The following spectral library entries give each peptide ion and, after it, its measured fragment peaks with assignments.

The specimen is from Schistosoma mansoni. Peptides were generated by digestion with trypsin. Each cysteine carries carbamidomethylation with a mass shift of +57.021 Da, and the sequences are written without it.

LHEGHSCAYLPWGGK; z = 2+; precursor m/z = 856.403
118.800 / 3;
128.155 / 5;
129.102 / 15 "y1-H2O";
130.086 / 6 "y1-NH3";
136.076 / 6 "imm. Y";
138.055 / 5;
163.533 / 3;
166.061 / 18;
170.622 / 4;
171.076 / 4;
175.120 / 5;
183.565 / 3;
200.244 / 3;
204.134 / 7 "y2";
227.218 / 3;
234.124 / 9;
251.150 / 45 "b2";
256.144 / 5 "PW-CO internal";
261.156 / 32 "y3";
267.109 / 4 "HE internal";
282.143 / 4;
284.140 / 6 "PW internal";
288.355 / 4;
328.382 / 4;
341.161 / 11 "PWG internal";
345.142 / 6;
350.218 / 7;
380.193 / 13 "b3";
395.485 / 10;
395.528 / 19;
395.566 / 16;
395.594 / 14;
408.127 / 4;
421.478 / 4;
437.811 / 5;
438.327 / 5;
447.236 / 16 "y4";
544.288 / 100 "y5";
657.373 / 10 "y6";
789.327 / 6;
805.290 / 10;
828.502 / 7;
1055.435 / 33 "b9";
1168.525 / 43 "b10";
1169.510 / 13;
1332.607 / 10 "y12";
1581.938 / 44;
1582.260 / 65;
1582.475 / 21
Probability correct: 0.99

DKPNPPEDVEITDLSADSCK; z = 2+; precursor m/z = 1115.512
167.081 / 12;
168.966 / 6;
175.119 / 10;
184.108 / 12 "PN-CO internal";
187.074 / 6;
192.455 / 6;
194.664 / 7;
195.077 / 9;
198.416 / 6;
212.103 / 31 "PN internal";
226.119 / 14 "b2-H2O";
235.038 / 8;
235.449 / 6;
238.292 / 8;
243.110 / 7;
264.732 / 6;
266.506 / 8;
288.336 / 7;
307.144 / 11 "y2";
324.156 / 8 "b3-NH3";
341.182 / 10 "b3";
342.178 / 6;
351.166 / 7;
393.791 / 15;
394.177 / 35 "y3";
410.206 / 9;
438.198 / 47 "b4-NH3";
439.182 / 27 "PPED internal";
489.311 / 8;
509.204 / 11 "y4";
580.240 / 9 "y5";
633.646 / 8;
667.275 / 20 "y6";
687.299 / 9;
749.330 / 9;
780.358 / 34 "y7";
888.404 / 43 "y16 2+";
895.379 / 10 "y8";
989.932 / 10;
996.441 / 67 "y9";
1060.427 / 10;
1109.526 / 31 "y10";
1238.553 / 36 "y11";
1322.142 / 12;
1337.622 / 39 "y12";
1382.636 / 19;
1446.297 / 13;
1452.661 / 21 "y13";
1549.881 / 12;
1575.025 / 24;
1575.274 / 64;
1650.794 / 13 "b15";
1678.730 / 51 "y15";
1775.804 / 100 "y16";
1852.941 / 13;
2173.252 / 14;
2264.036 / 16
Probability correct: 0.99